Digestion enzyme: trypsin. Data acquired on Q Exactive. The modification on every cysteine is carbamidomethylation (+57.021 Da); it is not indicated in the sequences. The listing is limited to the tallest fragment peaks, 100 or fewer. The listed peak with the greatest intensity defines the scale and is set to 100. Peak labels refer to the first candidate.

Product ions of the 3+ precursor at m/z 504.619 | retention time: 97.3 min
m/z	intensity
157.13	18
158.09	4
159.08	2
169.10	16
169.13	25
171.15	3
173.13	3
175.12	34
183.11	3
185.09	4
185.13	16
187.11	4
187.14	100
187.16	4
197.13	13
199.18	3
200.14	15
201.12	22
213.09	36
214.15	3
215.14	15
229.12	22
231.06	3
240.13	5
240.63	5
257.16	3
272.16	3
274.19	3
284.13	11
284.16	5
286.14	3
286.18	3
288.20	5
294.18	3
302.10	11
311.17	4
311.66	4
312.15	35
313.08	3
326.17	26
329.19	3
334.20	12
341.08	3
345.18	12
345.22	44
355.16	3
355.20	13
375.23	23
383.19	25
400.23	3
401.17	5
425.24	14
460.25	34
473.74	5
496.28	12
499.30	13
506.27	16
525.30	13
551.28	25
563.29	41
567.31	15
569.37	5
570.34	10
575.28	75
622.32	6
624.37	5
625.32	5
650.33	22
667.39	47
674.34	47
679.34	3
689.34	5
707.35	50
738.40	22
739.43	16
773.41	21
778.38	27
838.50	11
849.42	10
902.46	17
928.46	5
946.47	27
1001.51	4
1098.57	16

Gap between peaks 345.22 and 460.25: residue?
The interval measures 115.03 and matches aspartate (D), residue mass 115.03.

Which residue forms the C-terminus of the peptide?
It is arginine (R).

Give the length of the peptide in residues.
Its length is 14 residues.

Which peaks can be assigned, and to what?
175.12 = y1, 274.19 = y2, 345.22 = y3, 460.25 = y4, 575.28 = y5, 674.34 = y6, 773.41 = y7, 902.46 = y8, 1001.51 = y9, 1098.57 = y10, 215.14 = b2, 286.18 = b3, 739.43 = b7, 838.50 = b8, 158.09 = y1-NH3, 257.16 = y2-NH3, 197.13 = b2-H2O, 187.14 = a2, 286.14 = int(DAV), 302.10 = int(DDA), 326.17 = int(PVE), 401.17 = int(VDDA), 425.24 = int(PVEV)

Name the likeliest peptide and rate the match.
TIAKPVEVVDDAVR
Confidence in the match: 99%
Looks chimeric with: LAPDVAPAAGSGMSLR (3+, m/z 504.93): 185.13 = b2, 288.20 = y2, 375.23 = y3, 496.28 = b5, 506.27 = y4, 563.29 = y5, 567.31 = b6, 650.33 = y6, 707.35 = y7, 778.38 = y8, 849.42 = y9, 946.47 = y10